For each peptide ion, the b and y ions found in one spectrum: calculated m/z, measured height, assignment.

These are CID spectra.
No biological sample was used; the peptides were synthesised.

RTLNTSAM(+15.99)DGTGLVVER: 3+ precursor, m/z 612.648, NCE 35
304.162 32 y2
337.185 5 b6 2+
387.229 5 y7 2+
403.230 84 y3
446.221 21 b8 2+
473.254 11 y9 2+
485.283 16 b4
502.298 100 y4
503.735 47 b9 2+
532.245 26 b10 2+
546.771 47 y10 2+
582.769 68 b11 2+
586.331 53 b5
667.822 42 b13 2+
672.404 79 y6
673.363 63 b6
717.356 100 b14 2+
733.351 16 y14 2+
744.400 79 b7
766.891 53 b15 2+
773.452 21 y7
789.893 11 y15 2+
830.473 21 y8
831.412 32 b16 2+
891.435 16 b8
945.500 21 y9
1006.462 11 b9

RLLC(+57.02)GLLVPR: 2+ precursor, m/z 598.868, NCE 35
175.119 4 y1
270.192 2 b2
272.172 19 y2
357.210 2 b6 2+
371.240 5 y3
383.277 2 b3
407.734 1 y7 2+
413.752 1 b7 2+
463.286 1 b8 2+
484.324 7 y4
520.818 2 y9 2+
543.307 4 b4
600.329 2 b5
654.430 12 y6
713.413 13 b6
814.460 14 y7
826.497 33 b7
925.565 100 b8
927.544 29 y8
1022.618 12 b9
1040.629 42 y9

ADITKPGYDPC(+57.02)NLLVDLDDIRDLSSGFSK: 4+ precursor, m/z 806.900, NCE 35
401.203 7 b4
481.235 1 b9 2+
529.298 6 b5
529.761 3 b10 2+
555.301 12 y10 2+
556.281 2 y15 3+
609.777 2 b11 2+
612.299 4 y6
666.798 5 b12 2+
669.685 1 y18 3+
670.328 5 y12 2+
723.340 25 b13 2+
725.383 2 y7
726.870 13 y13 2+
755.379 64 y20 3+
779.882 10 b14 2+
784.384 35 y14 2+
793.721 10 y21 3+
795.730 2 b21 3+
829.416 3 b15 2+
833.918 94 y15 2+
840.410 2 y8
846.436 4 b8
848.076 1 y22 3+
867.083 2 y23 3+
886.930 2 b16 2+
890.460 100 y16 2+
899.434 43 y24 3+
900.778 39 b24 3+
929.788 1 b25 3+
942.132 21 y25 3+
943.472 7 b17 2+
947.002 19 y17 2+
961.463 24 b9
975.815 43 y26 3+
996.511 1 y9
997.818 1 b27 3+
1000.985 3 b18 2+
1004.023 29 y18 2+
1013.510 46 y27 3+
1051.852 8 y28 3+
1058.515 3 b10
1084.039 3 y19 2+
1109.595 2 y10
1115.041 1 b20 2+
1132.565 12 y20 2+
1190.078 2 y21 2+
1218.546 1 b11
1300.121 1 y23 2+
1348.647 3 y24 2+

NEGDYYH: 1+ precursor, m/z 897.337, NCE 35
301.114 21 b3
319.140 47 y2
416.141 23 b4
482.203 53 y3
579.205 27 b5
597.230 8 y4
654.252 97 y5
742.268 100 b6
783.294 22 y6

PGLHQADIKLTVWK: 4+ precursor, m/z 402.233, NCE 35
147.113 2 y1
155.081 1 b2
203.116 5 b4 2+
267.158 10 y4 2+
268.166 1 b3
302.664 4 b6 2+
320.847 2 b9 3+
323.700 6 y5 2+
333.192 4 y2
358.550 9 y9 3+
360.177 100 b7 2+
387.747 3 y6 2+
392.224 2 b11 3+
405.224 2 b4
416.719 3 b8 2+
432.261 5 y3
444.289 77 y7 2+
446.922 2 y11 3+
480.767 25 b9 2+
484.617 3 y12 3+
487.273 3 b13 3+
501.803 5 y8 2+
503.624 11 y13 3+
533.283 13 b5
537.321 9 y9 2+
601.351 4 y10 2+
637.367 3 b12 2+
646.392 16 y5
719.347 2 b7
774.487 1 y6
832.431 4 b8

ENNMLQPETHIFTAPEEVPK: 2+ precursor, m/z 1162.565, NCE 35
343.234 1 y3
472.277 3 y4
489.176 2 b4
601.319 1 y5
602.260 2 b5
698.372 21 y6
730.319 5 b6
769.409 6 y7
797.909 5 y14 2+
861.938 1 y15 2+
870.457 7 y8
918.481 4 y16 2+
956.414 1 b8
984.001 2 y17 2+
991.452 2 b17 2+
1017.525 21 y9
1041.022 6 y18 2+
1089.512 1 b19 2+
1098.044 4 y19 2+
1130.609 12 y10
1194.521 4 b10
1267.668 8 y11
1307.605 12 b11
1368.716 8 y12
1454.673 7 b12
1497.758 2 y13
1555.721 5 b13
1594.811 100 y14
1626.758 22 b14
1722.870 6 y15
1723.811 3 b15
1835.954 4 y16
1852.853 3 b16
1981.896 5 b17

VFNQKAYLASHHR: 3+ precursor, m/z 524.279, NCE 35
175.119 7 y1
225.122 4 y3 2+
247.144 8 b2
268.638 5 y4 2+
304.157 6 y5 2+
312.178 11 y2
360.699 3 y6 2+
361.187 4 b3
426.224 2 b7 2+
442.230 21 y7 2+
449.237 11 y3
477.749 8 y8 2+
482.766 4 b8 2+
489.246 8 b4
518.285 18 b9 2+
536.269 20 y4
541.796 11 y9 2+
561.801 2 b10 2+
605.826 6 y10 2+
607.306 25 y5
617.341 3 b5
630.330 5 b11 2+
662.847 100 y11 2+
688.378 4 b6
698.860 14 b12 2+
720.390 7 y6
736.381 29 y12 2+
851.441 6 b7
883.453 3 y7
954.490 3 y8
964.525 3 b8
1035.562 1 b9
1122.594 1 b10

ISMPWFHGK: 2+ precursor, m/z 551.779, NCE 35
201.123 5 b2
204.134 3 y2
332.164 2 b3
337.674 1 y5 2+
341.193 3 y3
386.200 24 y6 2+
429.217 1 b4
451.721 65 y7 2+
488.262 6 y4
495.237 18 y8 2+
674.341 6 y5
762.364 2 b6
771.394 100 y6
899.423 5 b7
902.434 16 y7
956.445 2 b8
989.466 8 y8

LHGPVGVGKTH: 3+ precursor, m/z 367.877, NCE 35
129.066 3 y2 2+
154.589 2 b3 2+
156.077 10 y1
221.624 9 y4 2+
251.150 43 b2
252.650 6 b5 2+
257.124 5 y2
271.158 11 y5 2+
281.161 3 b6 2+
299.669 16 y6 2+
308.172 5 b3
330.695 98 b7 2+
349.203 3 y7 2+
359.206 5 b8 2+
385.219 3 y3
397.730 4 y8 2+
423.253 2 b9 2+
426.240 100 y9 2+
442.241 62 y4
473.777 6 b10 2+
494.770 23 y10 2+
504.293 8 b5
541.309 5 y5
561.314 27 b6
598.331 13 y6
660.383 3 b7
697.399 2 y7

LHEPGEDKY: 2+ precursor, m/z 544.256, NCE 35
182.081 5 y1
251.150 62 b2
267.637 3 b5 2+
310.176 9 y2
380.193 97 b3
425.203 19 y3
453.719 16 b8 2+
487.714 41 y8 2+
534.267 3 b5
611.267 2 y5
663.310 21 b6
708.320 100 y6
778.337 20 b7
837.362 58 y7
906.432 9 b8

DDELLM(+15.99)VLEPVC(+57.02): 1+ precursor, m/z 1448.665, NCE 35
473.188 1 b4
504.212 1 y4
586.272 2 b5
716.365 2 y6
733.307 3 b6
832.376 13 b7
863.400 3 y7
945.460 17 b8
1074.502 100 b9
1171.555 1 b10
1270.624 22 b11

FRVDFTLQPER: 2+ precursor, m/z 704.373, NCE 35
304.162 10 y2
383.698 1 b6 2+
401.214 18 y3
403.245 3 b3
518.272 82 b4
529.273 6 y4
630.838 2 y10 2+
642.357 9 y5
665.341 5 b5
743.405 14 y6
766.388 4 b6
879.472 9 b7
890.473 100 y7
1005.500 17 y8
1007.531 44 b8
1104.584 29 b9
1233.626 25 b10

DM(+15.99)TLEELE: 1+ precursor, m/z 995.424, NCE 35
364.117 1 b3
477.201 4 b4
519.230 4 y4
606.244 10 b5
632.314 2 y5
733.361 7 y6
735.287 31 b6
848.371 100 b7
880.397 3 y7